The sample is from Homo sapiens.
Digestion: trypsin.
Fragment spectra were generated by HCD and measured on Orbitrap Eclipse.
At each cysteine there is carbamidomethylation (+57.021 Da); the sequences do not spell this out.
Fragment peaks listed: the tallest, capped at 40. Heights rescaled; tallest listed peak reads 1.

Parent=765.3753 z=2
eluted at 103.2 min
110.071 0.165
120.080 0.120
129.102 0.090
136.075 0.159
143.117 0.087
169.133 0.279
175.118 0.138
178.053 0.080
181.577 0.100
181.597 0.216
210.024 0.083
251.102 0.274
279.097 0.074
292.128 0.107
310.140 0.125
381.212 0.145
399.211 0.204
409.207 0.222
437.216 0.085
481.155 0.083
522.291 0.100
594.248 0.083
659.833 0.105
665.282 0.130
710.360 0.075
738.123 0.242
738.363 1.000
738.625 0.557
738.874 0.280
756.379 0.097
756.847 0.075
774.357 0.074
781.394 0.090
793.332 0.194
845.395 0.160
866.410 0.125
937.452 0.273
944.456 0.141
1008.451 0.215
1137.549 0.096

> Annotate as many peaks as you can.
y1 175.118, y3 399.211, y6 774.357, y7 845.395, y8 1008.451, b3 310.140, b4 409.207, b5 522.291, b7 756.379, y6-CH4SO 710.360, y7-CH4SO 781.394, y8-CH4SO 944.456, b3-H2O 292.128, a4 381.212, precursor-NH3 2+ 756.847, imm(H) 110.071, imm(Y) 136.075

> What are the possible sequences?
- (-17.03)-QTPVLYAM(+15.99)LDHSR - 99%